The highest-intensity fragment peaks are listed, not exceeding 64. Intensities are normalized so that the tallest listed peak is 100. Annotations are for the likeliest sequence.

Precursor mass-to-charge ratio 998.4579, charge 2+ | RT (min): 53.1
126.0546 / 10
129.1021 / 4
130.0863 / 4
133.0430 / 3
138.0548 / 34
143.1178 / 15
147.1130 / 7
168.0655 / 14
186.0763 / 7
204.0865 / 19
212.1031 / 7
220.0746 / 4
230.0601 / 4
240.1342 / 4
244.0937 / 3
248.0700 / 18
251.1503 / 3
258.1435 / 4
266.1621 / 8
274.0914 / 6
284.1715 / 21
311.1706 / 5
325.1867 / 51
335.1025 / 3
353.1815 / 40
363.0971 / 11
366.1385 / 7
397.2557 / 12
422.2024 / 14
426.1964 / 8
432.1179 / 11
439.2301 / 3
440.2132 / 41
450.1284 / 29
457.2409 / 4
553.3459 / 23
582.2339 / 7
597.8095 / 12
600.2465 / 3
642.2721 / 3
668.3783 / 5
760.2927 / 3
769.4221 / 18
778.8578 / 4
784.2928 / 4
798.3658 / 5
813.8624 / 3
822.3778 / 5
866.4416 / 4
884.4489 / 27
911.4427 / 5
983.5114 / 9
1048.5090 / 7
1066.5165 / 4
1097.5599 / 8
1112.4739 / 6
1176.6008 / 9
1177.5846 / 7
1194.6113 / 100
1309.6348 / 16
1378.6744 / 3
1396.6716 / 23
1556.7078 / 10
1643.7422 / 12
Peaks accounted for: y1-H2O = 129.1021 | y1-NH3 = 130.0863 | imm. C(cam) = 133.0430 | y1 = 147.1130 | a3 = 212.1031 | internal-SC(cam)-CO = 220.0746 | internal-SC(cam)-H2O = 230.0601 | internal-GIS-H2O = 240.1342 | internal-SC(cam) = 248.0700 | internal-IH = 251.1503 | internal-GIS = 258.1435 | y2-H2O = 266.1621 | y2 = 284.1715 | internal-PNV = 311.1706 | a4 = 325.1867 | internal-SC(cam)S = 335.1025 | b4 = 353.1815 | internal-C(cam)SD = 363.0971 | y3 = 397.2557 | b5-H2O = 422.2024 | internal-DPNV = 426.1964 | b5 = 440.2132 | internal-SC(cam)SD = 450.1284 | y5 = 553.3459 | b6-H2O = 582.2339 | y11^2 = 597.8095 | b6 = 600.2465 | internal-PNVDTD = 642.2721 | y6 = 668.3783 | y7 = 769.4221 | y14^2 = 778.8578 | b8-H2O = 784.2928 | y15-NH3^2 = 813.8624 | y15^2 = 822.3778 | y8-H2O = 866.4416 | y8 = 884.4489 | y9 = 983.5114 | y10 = 1097.5599 | b11 = 1112.4739 | y11-H2O = 1176.6008 | y11-NH3 = 1177.5846 | y11 = 1194.6113 | y12 = 1309.6348 | y13-H2O = 1378.6744 | y13 = 1396.6716 | y14 = 1556.7078 | y15 = 1643.7422
Suggested sequence: (pyro)-QAGISC(cam)SDPNVDTDGVIHK (prob. 99%)
Formula: C82H130N24O32S | Monoisotopic mass: 1994.9004 Da | Share of listed intensity explained: 80% | Order taken from the database: Q1-I4, G15-V16

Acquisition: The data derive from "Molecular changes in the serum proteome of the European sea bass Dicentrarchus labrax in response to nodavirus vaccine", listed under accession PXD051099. This sample is of Dicentrarchus labrax origin. The sample: material: blood serum. Proteins were digested with trypsin. Instrument | Orbitrap Exploris 480.